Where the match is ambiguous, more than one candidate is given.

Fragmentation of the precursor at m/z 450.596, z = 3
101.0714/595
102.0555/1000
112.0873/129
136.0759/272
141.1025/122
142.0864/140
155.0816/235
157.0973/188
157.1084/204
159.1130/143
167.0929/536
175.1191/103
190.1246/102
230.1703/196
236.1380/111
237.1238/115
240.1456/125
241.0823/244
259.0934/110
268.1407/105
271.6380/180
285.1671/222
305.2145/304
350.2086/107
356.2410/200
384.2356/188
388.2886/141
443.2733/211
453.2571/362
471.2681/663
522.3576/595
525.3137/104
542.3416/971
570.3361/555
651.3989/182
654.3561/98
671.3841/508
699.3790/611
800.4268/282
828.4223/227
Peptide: RQVSVEEAK[TMTpro]
Match confidence: 99%
Modifications: a TMTpro tag on K9
Molecular formula: C51[13C]7H101N15[15N]2O19
Monoisotopic mass: 1348.7635 Da
Matched intensity: 70%
Species: Homo sapiens
Neutral mass: 1348.766 Da
Ion assignments: 101.07: immonium Q, 102.06: immonium E, 112.09: immonium R-NH3, 236.14: b4^2, 268.14: b2-NH3, 285.17: b2, 305.21: intact tag, 356.24: a3, 384.24: b3, 443.27: a4, 453.26: b4-H2O, 471.27: b4, 522.36: y2, 542.34: a5, 570.34: b5, 651.40: y3, 671.38: a6, 699.38: b6, 800.43: a7, 828.42: b7

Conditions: Organism(s): Homo sapiens. The sample: strain: HEK293; material: cells; fraction: 18. Digested with trypsin. Measured on Q Exactive (HCD).